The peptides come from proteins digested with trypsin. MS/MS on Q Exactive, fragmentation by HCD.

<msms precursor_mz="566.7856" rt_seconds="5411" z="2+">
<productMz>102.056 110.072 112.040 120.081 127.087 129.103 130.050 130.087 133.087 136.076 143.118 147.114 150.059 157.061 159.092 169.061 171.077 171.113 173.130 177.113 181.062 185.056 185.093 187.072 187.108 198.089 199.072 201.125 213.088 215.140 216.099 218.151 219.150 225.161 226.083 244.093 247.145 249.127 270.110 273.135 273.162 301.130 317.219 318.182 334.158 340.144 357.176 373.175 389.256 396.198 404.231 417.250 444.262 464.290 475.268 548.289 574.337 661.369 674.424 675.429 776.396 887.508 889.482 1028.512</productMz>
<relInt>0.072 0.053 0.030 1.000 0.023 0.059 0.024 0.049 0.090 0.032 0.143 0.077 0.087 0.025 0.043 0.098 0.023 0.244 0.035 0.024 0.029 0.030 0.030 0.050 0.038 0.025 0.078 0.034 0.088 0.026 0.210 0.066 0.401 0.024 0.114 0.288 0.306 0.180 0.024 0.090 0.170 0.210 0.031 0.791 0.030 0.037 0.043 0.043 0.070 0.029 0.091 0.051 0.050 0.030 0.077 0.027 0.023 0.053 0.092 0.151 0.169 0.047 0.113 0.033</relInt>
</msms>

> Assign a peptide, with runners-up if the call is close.
NEIDSVAWAK
How sure: high

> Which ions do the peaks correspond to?
| m/z | ion |
|---|---|
| 244.09 | b2 |
| 216.10 | a2 |
| 776.40 | y7 |
| 226.08 | b2-H2O |
| 889.48 | y8 |
| 404.23 | y3 |
| 147.11 | y1 |
| 475.27 | y4 |
| 102.06 | immonium E |
| 218.15 | y2 |
| 129.10 | y1-H2O |
| 661.37 | y6 |
| 130.09 | y1-NH3 |
| 357.18 | b3 |
| 373.18 | DSVA internal |
| 159.09 | immonium W |
| 201.13 | y2-NH3 |
| 574.34 | y5 |

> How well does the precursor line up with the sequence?
Taking 566.7853 as the calculated m/z, the error equals +0.5 ppm.

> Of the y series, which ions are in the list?
y1, y2, y3, y4, y5, y6, y7 and y8.

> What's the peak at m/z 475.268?
The m/z 475.268 peak is y4, meaning the last 4 residues (AWAK), charge 1+.

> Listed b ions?
b2 and b3.